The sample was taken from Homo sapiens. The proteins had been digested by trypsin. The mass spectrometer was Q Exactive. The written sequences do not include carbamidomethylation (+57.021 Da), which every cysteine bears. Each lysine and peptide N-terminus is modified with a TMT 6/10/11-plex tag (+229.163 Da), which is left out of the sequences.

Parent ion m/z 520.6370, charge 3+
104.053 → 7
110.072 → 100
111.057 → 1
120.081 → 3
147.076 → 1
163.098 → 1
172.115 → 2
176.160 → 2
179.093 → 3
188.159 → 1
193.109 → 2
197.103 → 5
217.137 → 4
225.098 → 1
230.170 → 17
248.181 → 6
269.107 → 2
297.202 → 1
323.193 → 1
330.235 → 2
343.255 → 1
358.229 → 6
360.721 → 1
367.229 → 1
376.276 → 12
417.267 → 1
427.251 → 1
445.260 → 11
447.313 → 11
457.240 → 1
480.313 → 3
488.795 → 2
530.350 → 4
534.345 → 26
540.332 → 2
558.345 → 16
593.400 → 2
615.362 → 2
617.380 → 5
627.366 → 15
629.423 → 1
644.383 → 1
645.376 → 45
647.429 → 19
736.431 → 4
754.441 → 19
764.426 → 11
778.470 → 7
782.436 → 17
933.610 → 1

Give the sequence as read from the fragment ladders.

The uncharged mass of the precursor at m/z 520.6370 (3+) is 1558.889 Da.

We read the y series from the C-terminus, starting from water plus a proton (19.018):
y1 376.276: +357.258 = K(+229.16)
y2 447.313: +71.037 = A
y3 534.345: +87.032 = S
y4 647.429: +113.084 = L/I
y5 778.470: +131.041 = M
Mass difference, last y ion to MH+: 781.43 = a stretch that the mass alone does not identify

The b ions, taken from the N-terminus, build up from a proton (1.007):
b1 358.229: +357.222 = Q with the terminal +229.16
b2 445.260: +87.031 = S
b3 558.345: +113.085 = L/I
b4 645.376: +87.031 = S
b5 782.436: +137.060 = H

Answer: the peptide is QSLSHMLSAK, with calculated mass 1558.891 Da. The mass differences alone cannot distinguish L from I.

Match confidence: confident
Peaks accounted for:
| m/z | ion |
|---|---|
| 376.276 | y1 |
| 447.313 | y2 |
| 534.345 | y3 |
| 647.429 | y4 |
| 778.470 | y5 |
| 358.229 | b1 |
| 445.260 | b2 |
| 558.345 | b3 |
| 645.376 | b4 |
| 782.436 | b5 |
| 457.240 | b6(2+) |
| 629.423 | y4-18 |
| 427.251 | b2-18 |
| 540.332 | b3-18 |
| 627.366 | b4-18 |
| 764.426 | b5-18 |
| 330.235 | a1 |
| 417.267 | a2 |
| 530.350 | a3 |
| 617.380 | a4 |
| 754.441 | a5 |
| 197.103 | int SH-28 |
| 225.098 | int SH |
| 269.107 | int HM |
| 104.053 | imm. M |
| 110.072 | imm. H |
| 230.170 | cleaved tag |